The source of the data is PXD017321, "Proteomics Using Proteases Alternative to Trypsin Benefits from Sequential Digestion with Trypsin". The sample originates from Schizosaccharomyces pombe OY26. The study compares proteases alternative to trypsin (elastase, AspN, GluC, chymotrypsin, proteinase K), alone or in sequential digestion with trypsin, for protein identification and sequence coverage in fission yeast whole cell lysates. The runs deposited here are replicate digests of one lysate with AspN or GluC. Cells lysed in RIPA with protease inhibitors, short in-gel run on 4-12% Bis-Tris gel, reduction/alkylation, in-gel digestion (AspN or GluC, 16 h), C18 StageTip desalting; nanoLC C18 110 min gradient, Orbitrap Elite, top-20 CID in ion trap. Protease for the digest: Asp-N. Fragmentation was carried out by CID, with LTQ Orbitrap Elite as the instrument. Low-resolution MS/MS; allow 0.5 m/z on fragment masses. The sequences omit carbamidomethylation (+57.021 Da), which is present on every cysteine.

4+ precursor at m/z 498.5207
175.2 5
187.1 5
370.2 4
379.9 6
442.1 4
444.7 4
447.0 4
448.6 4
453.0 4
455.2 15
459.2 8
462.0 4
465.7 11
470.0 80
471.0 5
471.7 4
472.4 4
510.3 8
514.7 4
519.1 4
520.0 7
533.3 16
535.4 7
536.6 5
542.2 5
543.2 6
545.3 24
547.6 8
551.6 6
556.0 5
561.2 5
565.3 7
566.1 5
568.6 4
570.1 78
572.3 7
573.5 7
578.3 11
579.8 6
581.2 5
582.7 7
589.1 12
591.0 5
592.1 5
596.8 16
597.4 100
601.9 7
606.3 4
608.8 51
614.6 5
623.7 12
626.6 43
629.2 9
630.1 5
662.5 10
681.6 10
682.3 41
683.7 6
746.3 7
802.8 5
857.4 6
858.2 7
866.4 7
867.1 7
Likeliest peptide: DSGKIKFGERYTVYSIK
Certainty: 0.99
PTMs: none
Backbone bonds with an ion: 5 of 16
Neutral mass: 1990.054 Da
Residues the ladder does not order: D1-S2, G3-K6, E9-V13, Y14-K17
Explained peaks: 510.3 is y4; 579.8 is y9^2; 608.8 is y10^2; 682.3 is y11^2; 455.2 is y11^3; 597.4 is y15^3; 629.2 is b6; 370.2 is b4-18; 175.2 is a2; 578.3 is y14^3 or b15^3